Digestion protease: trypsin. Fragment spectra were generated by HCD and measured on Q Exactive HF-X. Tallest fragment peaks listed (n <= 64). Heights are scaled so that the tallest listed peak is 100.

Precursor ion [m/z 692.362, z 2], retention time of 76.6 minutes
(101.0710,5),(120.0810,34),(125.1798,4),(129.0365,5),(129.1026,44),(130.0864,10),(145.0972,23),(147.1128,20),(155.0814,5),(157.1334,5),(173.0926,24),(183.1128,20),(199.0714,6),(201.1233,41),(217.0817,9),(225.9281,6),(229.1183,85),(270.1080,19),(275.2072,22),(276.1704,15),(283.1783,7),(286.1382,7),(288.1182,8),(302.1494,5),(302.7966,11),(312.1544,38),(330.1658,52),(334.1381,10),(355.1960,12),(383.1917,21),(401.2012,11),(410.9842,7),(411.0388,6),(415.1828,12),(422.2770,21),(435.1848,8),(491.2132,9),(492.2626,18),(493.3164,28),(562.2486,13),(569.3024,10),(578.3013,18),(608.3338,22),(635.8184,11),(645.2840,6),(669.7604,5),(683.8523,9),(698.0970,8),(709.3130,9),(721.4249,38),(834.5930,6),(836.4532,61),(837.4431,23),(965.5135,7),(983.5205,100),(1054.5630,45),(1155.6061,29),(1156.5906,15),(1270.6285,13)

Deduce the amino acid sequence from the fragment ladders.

Precursor: m/z 692.362; charge: 2+; neutral mass: 1382.709 Da.

y-ion ladder, read starting at the C-terminus, from H2O plus a proton (19.018):
y1 147.1128: +128.0950 = K
y2 275.2072: +128.0944 = K
y3 422.2770: +147.0698 = F
y4 493.3164: +71.0394 = A
y5 608.3338: +115.0174 = D
y6 721.4249: +113.0911 = L/I
y7 836.4532: +115.0283 = D
y8 983.5205: +147.0673 = F
y9 1054.5630: +71.0425 = A
y10 1155.6061: +101.0431 = T
y11 1270.6285: +115.0224 = D
Difference between MH+ and the last y ion: 113.09 = L/I

b ladder as read from the N-terminus, with a proton (1.007) as the base:
b2 229.1183: +228.1110 = a gap, perhaps D + L/I, or E + V, or M + P
b3 330.1658: +101.0475 = T
b4 401.2012: +71.0354 = A

The match is LDTAFDLDAFKK (calculated mass 1382.708 Da). Note that the steps do not separate L from I.

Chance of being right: 99%
Peaks accounted for: immonium F 120.0810, y1-H2O 129.1026, y1-NH3 130.0864, internal-TA-CO 145.0972, y1 147.1128, internal-TA-H2O 155.0814, internal-TA 173.0926, internal-DT-H2O 199.0714, a2 201.1233, internal-DT 217.0817, b2 229.1183, internal-DTA-H2O 270.1080, y2 275.2072, internal-FK 276.1704, internal-DTA 288.1182, b3-H2O 312.1544, b3 330.1658, internal-AFD 334.1381, b4-H2O 383.1917, b4 401.2012, internal-DLDA 415.1828, y3 422.2770, internal-DTAF 435.1848, internal-FDLD 491.2132, y8^2 492.2626, y4 493.3164, y10-H2O^2 569.3024, y10^2 578.3013, y5 608.3338, y11^2 635.8184, b6-H2O 645.2840, prec-NH3^2 683.8523, y6 721.4249, y7 836.4532, y8-H2O 965.5135, y8 983.5205, y9 1054.5630, y10 1155.6061, y11 1270.6285